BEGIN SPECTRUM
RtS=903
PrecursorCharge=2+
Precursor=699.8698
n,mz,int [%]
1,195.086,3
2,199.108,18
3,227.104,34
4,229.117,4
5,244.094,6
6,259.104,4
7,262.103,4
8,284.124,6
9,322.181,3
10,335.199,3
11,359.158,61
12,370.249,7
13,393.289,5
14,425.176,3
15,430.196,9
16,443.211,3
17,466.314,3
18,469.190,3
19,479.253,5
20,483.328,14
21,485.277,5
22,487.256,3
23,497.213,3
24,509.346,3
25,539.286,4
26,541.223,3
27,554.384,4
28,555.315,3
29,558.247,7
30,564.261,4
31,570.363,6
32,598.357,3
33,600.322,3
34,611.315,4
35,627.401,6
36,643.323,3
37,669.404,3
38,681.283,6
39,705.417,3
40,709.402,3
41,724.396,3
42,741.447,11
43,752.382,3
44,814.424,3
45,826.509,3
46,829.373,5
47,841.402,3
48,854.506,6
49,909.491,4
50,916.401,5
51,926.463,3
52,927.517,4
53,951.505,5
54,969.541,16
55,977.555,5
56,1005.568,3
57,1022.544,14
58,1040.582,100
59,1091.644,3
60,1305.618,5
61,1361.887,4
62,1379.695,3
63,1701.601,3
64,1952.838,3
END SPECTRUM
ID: KQLISGNLDAPEGG - almost certain
Modifications: none
Precursor mass error: +7.1 ppm
Backbone bonds with an ion: 9 of 13
Taxon: Homo sapiens
Order not shown by the fragments: K1-L3, E12-G14
Peak annotations:
262.103: y3
359.158: y4
430.196: y5
829.373: y9
916.401: y10
370.249: b3
483.328: b4
570.363: b5
627.401: b6
741.447: b7
854.506: b8
969.541: b9
485.277: b9^2
1040.582: b10
244.094: y3-H2O
466.314: b4-NH3
724.396: b7-NH3
951.505: b9-H2O
1022.544: b10-H2O
826.509: a8
199.108: int. PE-CO
227.104: int. PE
229.117: int. LD
259.104: int. SGN
284.124: int. DAP

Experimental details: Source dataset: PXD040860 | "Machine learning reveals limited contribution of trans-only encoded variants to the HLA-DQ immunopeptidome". The biological material was derived from Homo sapiens. Sample conditions: run type: fraction series; strain: IHW09063; material: HLA-homozygous B lymphoblastoid cells; medium: RPMI with 15% fetal bovine serum and sodium pyruvate; extract: HLA-DQ-bound peptides (SPVL3 antibody affinity eluate); fraction: RP-HPLC fraction 18. Which protease was used? None; the peptides were measured undigested. Instrument: TripleTOF 5600.